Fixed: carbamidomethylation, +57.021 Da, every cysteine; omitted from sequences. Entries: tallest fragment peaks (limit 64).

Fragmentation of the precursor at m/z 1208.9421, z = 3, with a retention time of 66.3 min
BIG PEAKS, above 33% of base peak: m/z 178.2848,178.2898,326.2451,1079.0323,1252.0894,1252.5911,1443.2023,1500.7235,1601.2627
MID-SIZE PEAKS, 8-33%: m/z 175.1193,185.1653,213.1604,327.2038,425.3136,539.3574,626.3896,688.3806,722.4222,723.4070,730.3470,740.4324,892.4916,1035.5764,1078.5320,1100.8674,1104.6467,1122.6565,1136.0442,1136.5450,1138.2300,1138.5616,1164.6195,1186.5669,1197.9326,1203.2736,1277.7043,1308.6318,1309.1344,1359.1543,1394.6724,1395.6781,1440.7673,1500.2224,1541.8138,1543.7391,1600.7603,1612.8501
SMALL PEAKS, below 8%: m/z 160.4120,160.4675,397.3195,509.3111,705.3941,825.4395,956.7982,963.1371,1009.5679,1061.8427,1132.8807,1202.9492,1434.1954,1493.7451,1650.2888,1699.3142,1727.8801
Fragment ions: 175.1193 [y1] | 688.3806 [y5] | 825.4395 [y6] | 1035.5764 [y8] | 1164.6195 [y9] | 1277.7043 [y10] | 1440.7673 [y11] | 1541.8138 [y12] | 1612.8501 [y13] | 1727.8801 [y14] | 1078.5320 [y18^2+] | 1136.0442 [y19^2+] | 1186.5669 [y20^2+] | 1252.0894 [y21^2+] | 1308.6318 [y22^2+] | 1359.1543 [y23^2+] | 1394.6724 [y24^2+] | 1443.2023 [y25^2+] | 1500.2224 [y26^2+] | 1543.7391 [y27^2+] | 1600.7603 [y28^2+] | 1650.2888 [y29^2+] | 1138.2300 [y30^3+] | 213.1604 [b2] | 326.2451 [b3] | 425.3136 [b4] | 539.3574 [b5] | 626.3896 [b6] | 740.4324 [b7] | 1009.5679 [b10] | 1122.6565 [b11] | 1434.1954 [y25-H2O^2+] | 722.4222 [b7-H2O] | 723.4070 [b7-NH3] | 1104.6467 [b11-H2O] | 185.1653 [a2] | 397.3195 [a4] | 1202.9492 [precursor-H2O^3+] | 1203.2736 [precursor-NH3^3+] | 327.2038 [int. LVN] | 1079.0323 [y18^2+ iso1] | 1136.5450 [y19^2+ iso1] | 1138.5616 [y30^3+ iso1] | 1252.5911 [y21^2+ iso1] | 1309.1344 [y22^2+ iso1] | 1601.2627 [y28^2+ iso1]
Proposed sequence: VILVNSNPATIMTDPEMADATYIEPIHWEVVR
Confidence: very strong, 99%
Also possible: n/a
Modifications: none | Cleavages seen: 23 of 31 | Protein's organism: Escherichia coli | Observed mass: 3623.804 Da

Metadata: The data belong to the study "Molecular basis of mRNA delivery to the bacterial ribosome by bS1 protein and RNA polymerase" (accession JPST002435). The sample comes from Escherichia coli. Experimental condition: fraction: peptide SEC fraction 6. The enzyme used for digestion was trypsin. Run on Orbitrap Fusion Lumos, fragmented with HCD.